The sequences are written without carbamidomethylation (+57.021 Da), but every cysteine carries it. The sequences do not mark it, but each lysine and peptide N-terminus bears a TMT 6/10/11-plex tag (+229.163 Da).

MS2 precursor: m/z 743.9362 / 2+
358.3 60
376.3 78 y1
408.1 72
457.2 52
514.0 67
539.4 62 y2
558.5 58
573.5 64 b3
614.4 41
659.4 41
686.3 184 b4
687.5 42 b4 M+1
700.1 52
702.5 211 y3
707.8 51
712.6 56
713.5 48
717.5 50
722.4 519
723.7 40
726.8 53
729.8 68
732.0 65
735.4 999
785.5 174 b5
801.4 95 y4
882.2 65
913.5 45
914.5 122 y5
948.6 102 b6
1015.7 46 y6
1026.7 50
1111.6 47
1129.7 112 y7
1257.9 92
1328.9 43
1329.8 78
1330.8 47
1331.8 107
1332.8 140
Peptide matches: {"QNTLVYYK": "99%"}
Molecular formula: C64[13C]8H113N13[15N]2O18; Theoretical neutral mass: 1485.8597 Da; Intensity explained: 29%; Cleavages seen: 7 of 7; Precursor neutral mass: 1485.858 Da; Order not shown by the fragments: none

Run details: Sample organism: Homo sapiens. The proteins had been digested by trypsin. The instrument was Orbitrap Fusion Lumos, and the fragmentation method was CID. Low-resolution MS/MS; allow 0.5 m/z on fragment masses.